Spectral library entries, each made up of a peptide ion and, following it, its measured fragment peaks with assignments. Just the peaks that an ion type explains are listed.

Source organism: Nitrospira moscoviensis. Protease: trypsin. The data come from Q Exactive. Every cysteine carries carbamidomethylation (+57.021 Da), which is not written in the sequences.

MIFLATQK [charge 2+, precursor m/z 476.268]
74.060	5	T immonium
84.045	4	Q-17 immonium
84.081	9	K-17 immonium
86.097	48	L/I immonium
101.071	7	Q immonium
104.053	35	M immonium
120.081	21	F immonium
129.102	12	y(1)-18
130.086	5	y(1)-17
147.112	11	y(1)
155.081	3	int. AT-18
173.092	2	int. AT
217.136	100	a(2)
230.113	5	int. TQ
233.164	14	int. IF-28
245.130	16	b(2)
257.160	5	y(2)-18
258.143	10	y(2)-17
261.159	13	int. IF
275.171	7	y(2)
332.195	6	int. FLA
376.216	13	y(3)
429.242	6	y(4)-18
447.253	14	y(4)
560.343	8	y(5)
689.394	2	y(6)-18
707.406	17	y(6)
820.484	2	y(7)
How sure: near certain

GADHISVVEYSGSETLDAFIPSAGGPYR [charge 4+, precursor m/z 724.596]
211.143	4	int. IP
215.138	8	int. TL
229.117	7	int. VE
238.117	3	y(4)-17^2+
251.149	3	int. HI
330.165	4	int. TLD
334.139	4	int. DAF
381.150	4	b(4)
402.702	26	y(8)^2+
418.206	5	y(3)-17
466.239	4	a(5)
492.258	3	y(4)
494.232	11	b(5)
549.278	13	y(5)
581.263	6	b(6)
620.313	18	y(6)
652.335	3	a(7)
662.322	9	b(7)-18
680.335	13	b(7)
707.344	24	y(7)
757.849	2	b(15)-18^2+
779.400	15	b(8)
786.386	5	y(8)-18
787.378	5	y(8)-17
804.395	100	y(8)
908.442	20	b(9)
917.485	7	y(9)
1064.549	4	y(10)
1071.499	9	b(10)
1135.580	3	y(11)
1158.540	3	b(11)
1250.611	3	y(12)
How sure: near certain